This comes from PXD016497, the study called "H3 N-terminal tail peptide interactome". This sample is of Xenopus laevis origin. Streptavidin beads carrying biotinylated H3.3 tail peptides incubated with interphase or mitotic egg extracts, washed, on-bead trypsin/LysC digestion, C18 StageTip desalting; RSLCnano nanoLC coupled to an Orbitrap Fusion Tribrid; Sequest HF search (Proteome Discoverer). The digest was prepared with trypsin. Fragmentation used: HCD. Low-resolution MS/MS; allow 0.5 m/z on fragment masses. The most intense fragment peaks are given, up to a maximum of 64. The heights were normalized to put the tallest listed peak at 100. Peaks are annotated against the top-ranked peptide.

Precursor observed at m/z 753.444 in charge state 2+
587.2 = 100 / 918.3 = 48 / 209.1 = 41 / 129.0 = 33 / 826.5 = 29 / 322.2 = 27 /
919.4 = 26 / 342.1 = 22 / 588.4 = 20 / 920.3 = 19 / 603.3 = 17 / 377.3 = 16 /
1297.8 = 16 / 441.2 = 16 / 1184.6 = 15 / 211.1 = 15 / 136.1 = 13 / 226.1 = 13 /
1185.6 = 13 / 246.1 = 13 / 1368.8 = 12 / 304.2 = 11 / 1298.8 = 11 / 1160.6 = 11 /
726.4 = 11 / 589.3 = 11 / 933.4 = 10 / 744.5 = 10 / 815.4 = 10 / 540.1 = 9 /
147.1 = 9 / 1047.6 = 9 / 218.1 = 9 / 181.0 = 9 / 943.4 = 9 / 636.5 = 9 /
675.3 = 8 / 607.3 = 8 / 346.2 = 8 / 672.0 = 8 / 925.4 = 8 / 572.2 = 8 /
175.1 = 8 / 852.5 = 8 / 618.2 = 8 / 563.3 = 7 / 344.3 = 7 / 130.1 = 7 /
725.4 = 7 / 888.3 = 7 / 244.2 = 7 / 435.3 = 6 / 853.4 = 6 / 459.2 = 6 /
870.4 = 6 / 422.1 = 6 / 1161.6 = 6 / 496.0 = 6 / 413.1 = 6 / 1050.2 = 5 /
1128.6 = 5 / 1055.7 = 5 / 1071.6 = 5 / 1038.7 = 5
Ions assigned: y1 +K 147.1, y2 +A 218.1, y3 +K 346.2, y4 +I 459.2, y7 +LEN 815.4, y9 +QQ 1071.6, y10 +L 1184.6, y11 +I 1297.8, y12 +A 1368.8, b2 +HA 209.1, b3 +I 322.2, b4 +L 435.3, b5 +Q 563.3, b8 +QLE 933.4, b9 +N 1047.6, b10 +I 1160.6, y1-H2O 129.0, y8-H2O 925.4, b3-H2O 304.2, a2 181.0, parent-H2O++ 744.5, b10 M+1 1161.6, y10 M+1 1185.6, y11 M+1 1298.8
Match: HAILQQLENIKAK, 99%
Formula: C67H116N20O19; Theoretical neutral mass: 1504.8726 Da; Cleavages seen: 11 of 12; Precursor neutral mass: 1504.873 Da